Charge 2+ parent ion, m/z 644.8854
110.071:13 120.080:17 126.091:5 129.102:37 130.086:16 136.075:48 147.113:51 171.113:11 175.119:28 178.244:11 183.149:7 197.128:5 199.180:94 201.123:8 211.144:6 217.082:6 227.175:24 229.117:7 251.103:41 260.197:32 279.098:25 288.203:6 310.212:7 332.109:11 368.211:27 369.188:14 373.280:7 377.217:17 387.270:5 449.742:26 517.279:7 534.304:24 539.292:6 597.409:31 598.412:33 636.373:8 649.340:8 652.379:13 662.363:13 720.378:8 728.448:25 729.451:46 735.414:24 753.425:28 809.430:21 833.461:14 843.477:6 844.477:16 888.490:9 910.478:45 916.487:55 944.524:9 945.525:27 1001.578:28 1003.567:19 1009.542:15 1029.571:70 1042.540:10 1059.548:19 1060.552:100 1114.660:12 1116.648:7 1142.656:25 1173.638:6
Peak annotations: nothing assigned
Candidate: unassigned
Measured neutral mass: 1287.756 Da

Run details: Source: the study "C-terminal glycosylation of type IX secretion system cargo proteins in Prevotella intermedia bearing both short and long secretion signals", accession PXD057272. This one is from Prevotella intermedia ATCC 25611 = DSM 20706. Sample details: strain: ATCC 25611; medium: brain-heart infusion and tryptic soy broth with hemin, vitamin K and cysteine; time: 24 h growth. The proteins underwent trypsin digestion. Which instrument? Orbitrap Fusion Lumos.